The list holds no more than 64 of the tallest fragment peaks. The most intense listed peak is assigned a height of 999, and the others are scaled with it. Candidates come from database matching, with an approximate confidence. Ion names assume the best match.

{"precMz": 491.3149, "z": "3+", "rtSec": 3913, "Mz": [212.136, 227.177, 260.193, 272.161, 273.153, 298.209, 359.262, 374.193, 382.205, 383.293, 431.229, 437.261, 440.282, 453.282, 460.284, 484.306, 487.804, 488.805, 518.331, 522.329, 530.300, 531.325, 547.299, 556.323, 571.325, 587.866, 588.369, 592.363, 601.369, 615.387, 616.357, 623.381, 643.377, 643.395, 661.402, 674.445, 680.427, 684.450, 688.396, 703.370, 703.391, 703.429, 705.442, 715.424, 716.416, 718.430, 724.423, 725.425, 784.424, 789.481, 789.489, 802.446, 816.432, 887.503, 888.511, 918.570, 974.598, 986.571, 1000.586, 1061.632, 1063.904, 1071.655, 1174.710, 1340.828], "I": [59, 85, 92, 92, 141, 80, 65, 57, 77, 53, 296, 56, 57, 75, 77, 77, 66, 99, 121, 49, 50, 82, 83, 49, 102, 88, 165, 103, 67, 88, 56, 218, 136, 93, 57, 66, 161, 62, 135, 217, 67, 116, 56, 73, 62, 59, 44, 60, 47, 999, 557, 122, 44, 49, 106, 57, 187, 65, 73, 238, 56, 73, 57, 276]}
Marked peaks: 260.19 [y2+]; 359.26 [y3+]; 522.33 [y4+]; 789.49 [y7+]; 974.60 [y9+]; 487.80 [y9++]; 1061.63 [y10+]; 531.33 [y10++]; 1174.71 [y11+]; 587.87 [y11++]; 623.38 [y12++]; 227.18 [b2+]; 298.21 [b3+]; 1340.83 [y13-H2O+]; 272.16 [internal AIS]; 273.15 [internal SGK]; 431.23 [internal PGLY]; 530.30 [internal PGLYV]; 643.38 [internal PGLYVL]
Peptide: ILAISGKPGLYVLK (confident)
Mods: none
Theoretical neutral mass: 1470.9174 Da
Error: +3.7 ppm
Backbone bonds with an ion: 8 of 13
Observed mass: 1470.923 Da
Residues the ladder does not order: G6-K7, P8-L10, L13-K14

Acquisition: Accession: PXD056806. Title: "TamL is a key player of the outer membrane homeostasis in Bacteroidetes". Organism: Flavobacterium johnsoniae. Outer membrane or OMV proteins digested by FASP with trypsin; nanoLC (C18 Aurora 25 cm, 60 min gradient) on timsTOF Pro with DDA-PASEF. Digest: trypsin. MS/MS acquired on timsTOF Pro.